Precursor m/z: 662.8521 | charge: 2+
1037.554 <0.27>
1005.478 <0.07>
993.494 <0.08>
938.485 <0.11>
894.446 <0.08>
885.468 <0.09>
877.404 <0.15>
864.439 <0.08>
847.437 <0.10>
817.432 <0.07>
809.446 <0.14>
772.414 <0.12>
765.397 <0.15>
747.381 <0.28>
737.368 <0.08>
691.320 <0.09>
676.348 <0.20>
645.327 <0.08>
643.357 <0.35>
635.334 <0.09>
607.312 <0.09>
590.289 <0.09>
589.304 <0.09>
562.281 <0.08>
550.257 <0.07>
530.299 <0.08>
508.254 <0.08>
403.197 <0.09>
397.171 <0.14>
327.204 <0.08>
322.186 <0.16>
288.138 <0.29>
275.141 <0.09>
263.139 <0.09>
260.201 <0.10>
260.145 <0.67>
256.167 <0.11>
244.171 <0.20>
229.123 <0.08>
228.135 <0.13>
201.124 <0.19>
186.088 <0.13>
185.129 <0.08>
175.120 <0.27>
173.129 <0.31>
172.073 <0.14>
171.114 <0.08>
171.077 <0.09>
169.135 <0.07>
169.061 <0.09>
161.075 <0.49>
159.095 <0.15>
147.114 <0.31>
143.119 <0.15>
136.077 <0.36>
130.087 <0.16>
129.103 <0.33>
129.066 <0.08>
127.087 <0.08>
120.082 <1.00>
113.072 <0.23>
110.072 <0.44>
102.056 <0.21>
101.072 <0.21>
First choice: [+57.0215]-MVVESAYEVIK (55%); alternatively M[+57.0215]VVESAYEVIK (10%)
The doubt is over which residue is modified.
Observed mass: 1323.690 Da
Interpreted peaks for the first candidate:
y1 +K 147.11
y2 +I 260.20
y7 809.45
y8 +E 938.49
y9 +V 1037.55
b2 +[+57.0215]-MV 288.14
y1-18 129.10
y1-17 130.09
a1 161.08
a2 260.15
Imm-E 102.06
Imm-Y 136.08

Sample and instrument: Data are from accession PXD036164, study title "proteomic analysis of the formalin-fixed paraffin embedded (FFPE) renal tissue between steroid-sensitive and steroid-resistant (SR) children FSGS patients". Material from Homo sapiens was analysed. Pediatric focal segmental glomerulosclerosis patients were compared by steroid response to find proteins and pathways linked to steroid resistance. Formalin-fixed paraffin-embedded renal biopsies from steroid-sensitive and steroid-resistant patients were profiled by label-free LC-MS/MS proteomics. Digestion protease: trypsin. The mass spectrometer used was Q Exactive HF, with HCD as the fragmentation method.